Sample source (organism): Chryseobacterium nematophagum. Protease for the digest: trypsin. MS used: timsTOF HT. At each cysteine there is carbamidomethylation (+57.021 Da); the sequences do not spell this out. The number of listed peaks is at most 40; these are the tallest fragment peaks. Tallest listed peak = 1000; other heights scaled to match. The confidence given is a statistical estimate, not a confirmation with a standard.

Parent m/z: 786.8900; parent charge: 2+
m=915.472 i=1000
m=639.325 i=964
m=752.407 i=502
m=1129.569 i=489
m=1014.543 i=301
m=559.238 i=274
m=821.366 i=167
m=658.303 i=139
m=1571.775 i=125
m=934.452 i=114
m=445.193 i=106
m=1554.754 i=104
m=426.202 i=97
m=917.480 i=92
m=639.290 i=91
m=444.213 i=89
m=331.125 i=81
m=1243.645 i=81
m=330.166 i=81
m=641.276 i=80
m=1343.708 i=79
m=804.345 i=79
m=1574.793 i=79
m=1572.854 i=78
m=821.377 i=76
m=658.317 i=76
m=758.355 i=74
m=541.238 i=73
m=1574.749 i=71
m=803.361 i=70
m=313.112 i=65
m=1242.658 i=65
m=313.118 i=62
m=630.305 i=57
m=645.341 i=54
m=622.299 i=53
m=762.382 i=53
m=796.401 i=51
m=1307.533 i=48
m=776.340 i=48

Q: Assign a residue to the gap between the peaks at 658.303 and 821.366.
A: The peaks are 163.063 apart, matching tyrosine (Y) with residue mass 163.063.

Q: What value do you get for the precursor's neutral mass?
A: Neutral mass = 2 × (m/z − 1.00728) = 1571.765 Da.

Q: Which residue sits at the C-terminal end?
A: Arginine, symbol R.

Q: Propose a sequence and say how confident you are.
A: NDTLDVYLPYFGR [0.99]

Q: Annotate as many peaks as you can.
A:
- 313.112: b(3)-H2O
- 330.166: int DTL
- 331.125: b(3)
- 426.202: b(4)-H2O
- 444.213: b(4)
- 445.193: int DTLD
- 559.238: b(5)
- 622.299: y(5)-NH3
- 639.325: y(5)
- 641.276: b(6)-NH3
- 658.303: b(6)
- 752.407: y(6)
- 803.361: b(7)-H2O
- 804.345: b(7)-NH3
- 821.366: b(7)
- 915.472: y(7)
- 934.452: b(8)
- 1014.543: y(8)
- 1129.569: y(9)
- 1242.658: y(10)
- 1343.708: y(11)

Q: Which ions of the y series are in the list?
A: y5, y6, y7, y8, y9, y10 and y11.

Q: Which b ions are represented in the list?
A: b3, b4, b5, b6, b7 and b8.

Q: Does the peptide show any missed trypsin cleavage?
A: Zero missed sites.